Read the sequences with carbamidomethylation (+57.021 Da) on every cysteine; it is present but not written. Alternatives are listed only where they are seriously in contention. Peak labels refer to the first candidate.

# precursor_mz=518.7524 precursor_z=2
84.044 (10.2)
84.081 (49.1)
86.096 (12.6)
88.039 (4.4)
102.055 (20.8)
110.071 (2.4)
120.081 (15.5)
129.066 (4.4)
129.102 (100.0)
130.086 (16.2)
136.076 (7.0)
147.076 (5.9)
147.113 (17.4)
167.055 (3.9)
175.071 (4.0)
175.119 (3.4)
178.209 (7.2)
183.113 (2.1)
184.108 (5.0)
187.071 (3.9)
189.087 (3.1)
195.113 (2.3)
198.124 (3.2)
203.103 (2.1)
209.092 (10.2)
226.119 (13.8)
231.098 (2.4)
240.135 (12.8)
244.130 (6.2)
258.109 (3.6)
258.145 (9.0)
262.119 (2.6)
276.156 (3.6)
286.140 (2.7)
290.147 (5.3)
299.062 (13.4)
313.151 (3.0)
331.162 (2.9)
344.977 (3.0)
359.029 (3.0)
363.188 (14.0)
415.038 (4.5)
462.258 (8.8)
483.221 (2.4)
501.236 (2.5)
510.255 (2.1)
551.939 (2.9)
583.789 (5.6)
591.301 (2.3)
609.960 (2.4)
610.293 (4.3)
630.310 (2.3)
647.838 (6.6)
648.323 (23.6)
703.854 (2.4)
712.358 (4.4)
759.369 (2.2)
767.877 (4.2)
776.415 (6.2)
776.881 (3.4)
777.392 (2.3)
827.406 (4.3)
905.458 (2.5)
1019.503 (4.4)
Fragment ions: nothing assigned
Shortlist: unknown
Observed mass: 1035.490 Da

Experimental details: Sampled organism(s): Borreliella burgdorferi. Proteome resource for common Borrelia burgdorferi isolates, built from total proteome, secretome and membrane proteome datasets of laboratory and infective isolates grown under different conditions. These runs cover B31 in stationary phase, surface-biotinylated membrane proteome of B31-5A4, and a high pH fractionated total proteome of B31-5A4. Conditions of this sample: run type: fraction series; strain: B31-5A4; extract: total proteome, high pH reversed-phase fractionation; fraction: fraction 6.